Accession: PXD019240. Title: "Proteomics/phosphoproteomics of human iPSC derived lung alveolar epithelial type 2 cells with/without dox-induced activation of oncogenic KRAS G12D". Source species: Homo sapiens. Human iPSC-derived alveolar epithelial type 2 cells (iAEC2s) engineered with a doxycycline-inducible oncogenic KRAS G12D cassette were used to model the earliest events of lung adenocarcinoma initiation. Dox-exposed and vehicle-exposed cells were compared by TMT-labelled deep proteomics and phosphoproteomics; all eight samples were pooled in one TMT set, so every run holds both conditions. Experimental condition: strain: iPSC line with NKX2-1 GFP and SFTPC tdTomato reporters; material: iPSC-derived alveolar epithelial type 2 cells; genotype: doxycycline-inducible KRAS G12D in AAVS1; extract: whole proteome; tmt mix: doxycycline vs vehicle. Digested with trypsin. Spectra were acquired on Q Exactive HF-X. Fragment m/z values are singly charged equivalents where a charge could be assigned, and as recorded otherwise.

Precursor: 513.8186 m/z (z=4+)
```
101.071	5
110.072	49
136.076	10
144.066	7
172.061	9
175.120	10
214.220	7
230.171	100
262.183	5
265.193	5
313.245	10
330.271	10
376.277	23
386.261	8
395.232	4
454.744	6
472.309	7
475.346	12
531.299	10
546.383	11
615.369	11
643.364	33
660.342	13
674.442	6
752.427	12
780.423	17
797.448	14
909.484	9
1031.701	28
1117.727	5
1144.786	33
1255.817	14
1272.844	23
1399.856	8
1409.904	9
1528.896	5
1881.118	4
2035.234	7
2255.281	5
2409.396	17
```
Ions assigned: y1 +K(tmt) 376.28; y2 +V 475.35; y3 +A 546.38; y4 +Q 674.44; y5 +K(tmt) 1031.70; y6 +I 1144.79; y7 +Q 1272.84; y8 +H 1409.90; b3 +(tmt)-ANK(succ) 643.36; b4 +H 780.42; b5++ +Q 454.74; y7-NH3 1255.82; a3 615.37; a4 752.43; imm(Q) 101.07; imm(H) 110.07; tag ion 230.17
First choice: (tmt)-ANK(succ)HQIK(tmt)QAVK(tmt)
ID confidence: 85%
Formula: C83[13C]12H161N22[15N]3O24 | Monoisotopic mass: 2051.2460 Da | Precursor mass error: -0.3 ppm | Precursor neutral mass: 2051.245 Da